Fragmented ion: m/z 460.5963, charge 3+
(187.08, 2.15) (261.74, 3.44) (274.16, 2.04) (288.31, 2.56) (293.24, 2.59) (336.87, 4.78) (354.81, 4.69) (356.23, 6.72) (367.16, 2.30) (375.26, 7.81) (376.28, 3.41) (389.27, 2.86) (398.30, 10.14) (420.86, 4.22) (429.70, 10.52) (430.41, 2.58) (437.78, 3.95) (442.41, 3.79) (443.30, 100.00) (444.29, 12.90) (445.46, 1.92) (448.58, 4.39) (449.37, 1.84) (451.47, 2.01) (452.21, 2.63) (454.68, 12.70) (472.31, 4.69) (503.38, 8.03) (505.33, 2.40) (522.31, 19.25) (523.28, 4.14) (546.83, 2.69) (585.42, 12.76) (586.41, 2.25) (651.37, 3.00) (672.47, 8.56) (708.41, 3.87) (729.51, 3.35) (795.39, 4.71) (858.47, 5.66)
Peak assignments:
288.31  y2
546.83  b8^2
585.42  y5-H2O
672.47  b4-H2O or y6-H2O
454.68  p-H2O^3
586.41  y5-H2O iso1
ID: [TMT6plex]-MSELSTITLR
How sure: highly likely, 90%
PTMs: a TMT 6/10/11-plex tag on the N-terminus
Chemical formula: C56[13C]4H107N14[15N]O19S
Theoretical neutral mass: 1378.7693 Da
Mass error: -1.6 ppm
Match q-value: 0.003
Protein's organism: Homo sapiens
Order taken from the database: M1-T8, L9-R10

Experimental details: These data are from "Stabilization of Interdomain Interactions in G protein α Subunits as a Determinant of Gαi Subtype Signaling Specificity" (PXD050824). The material is from Homo sapiens. The digesting enzyme was trypsin. Fragmentation: CID; instrument: Orbitrap Fusion. Fragments were measured at unit resolution, so match them within 0.5 m/z.